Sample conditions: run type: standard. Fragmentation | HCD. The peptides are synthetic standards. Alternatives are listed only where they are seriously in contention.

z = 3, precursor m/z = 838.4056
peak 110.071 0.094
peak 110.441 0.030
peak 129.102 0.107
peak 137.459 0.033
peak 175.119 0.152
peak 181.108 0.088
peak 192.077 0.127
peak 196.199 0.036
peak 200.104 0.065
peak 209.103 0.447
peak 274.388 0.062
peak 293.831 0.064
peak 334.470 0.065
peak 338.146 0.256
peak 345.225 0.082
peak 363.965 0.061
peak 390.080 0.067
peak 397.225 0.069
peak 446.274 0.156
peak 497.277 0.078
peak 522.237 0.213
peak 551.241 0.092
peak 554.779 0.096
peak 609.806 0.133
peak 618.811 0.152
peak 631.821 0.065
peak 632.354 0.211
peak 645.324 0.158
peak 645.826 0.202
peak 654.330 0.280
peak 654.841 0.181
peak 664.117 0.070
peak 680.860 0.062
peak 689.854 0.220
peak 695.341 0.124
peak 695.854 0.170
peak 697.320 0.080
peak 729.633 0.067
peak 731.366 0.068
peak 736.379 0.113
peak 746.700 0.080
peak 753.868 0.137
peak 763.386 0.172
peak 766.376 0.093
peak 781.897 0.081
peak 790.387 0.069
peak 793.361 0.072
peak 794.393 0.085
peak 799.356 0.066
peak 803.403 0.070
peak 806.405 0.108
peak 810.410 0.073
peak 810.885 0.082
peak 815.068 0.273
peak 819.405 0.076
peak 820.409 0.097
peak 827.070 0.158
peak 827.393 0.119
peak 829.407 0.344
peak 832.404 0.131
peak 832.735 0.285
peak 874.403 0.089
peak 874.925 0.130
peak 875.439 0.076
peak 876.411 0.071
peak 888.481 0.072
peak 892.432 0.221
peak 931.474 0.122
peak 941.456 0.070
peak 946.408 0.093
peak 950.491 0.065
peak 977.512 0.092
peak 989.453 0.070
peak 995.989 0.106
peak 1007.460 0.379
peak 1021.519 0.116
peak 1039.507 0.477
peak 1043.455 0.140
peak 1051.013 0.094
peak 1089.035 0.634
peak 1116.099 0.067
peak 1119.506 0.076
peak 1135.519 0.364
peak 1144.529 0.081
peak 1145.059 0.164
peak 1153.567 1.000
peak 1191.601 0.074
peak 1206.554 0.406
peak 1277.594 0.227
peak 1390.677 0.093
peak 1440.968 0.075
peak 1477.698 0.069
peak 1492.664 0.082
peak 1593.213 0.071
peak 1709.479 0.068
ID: FEHHSKALASQAAQDEMWTAVR
How sure: 0.99
Also possible: none close
PTMs: none
Monoisotopic mass: 2512.1917 Da
Error: +1.3 ppm
Explained intensity: 36%
Bonds covered: 15 of 21
Precursor neutral mass: 2512.195 Da
Stretches of unproven order: F1-H4, S5-K6, A7-L8, A20-V21
Labelled peaks: 175.12 -> y1 +R, 345.23 -> y3 +AV, 446.27 -> y4 +T, 632.35 -> y5 +W, 763.39 -> y6 +M, 892.43 -> y7 +E, 1007.46 -> y8 +D, 1135.52 -> y9 +Q, 1206.55 -> y10 +A, 1277.59 -> y11 +A, 1492.66 -> y13 +SQ, 551.24 -> b4, 766.38 -> b6 +SK, 950.49 -> b8 +AL, 1021.52 -> b9 +A, 554.78 -> b10^2+ +S, 618.81 -> b11^2+ +Q, 654.33 -> b12^2+ +A, 689.85 -> b13^2+ +A, 753.87 -> b14^2+ +Q, 989.45 -> y8-H2O, 819.41 -> b7-H2O, 609.81 -> b11-H2O^2+, 645.32 -> b12-H2O^2+, 645.83 -> b12-NH3^2+, 832.40 -> prec-H2O^3+, 832.74 -> prec-NH3^3+, 110.07 -> H immonium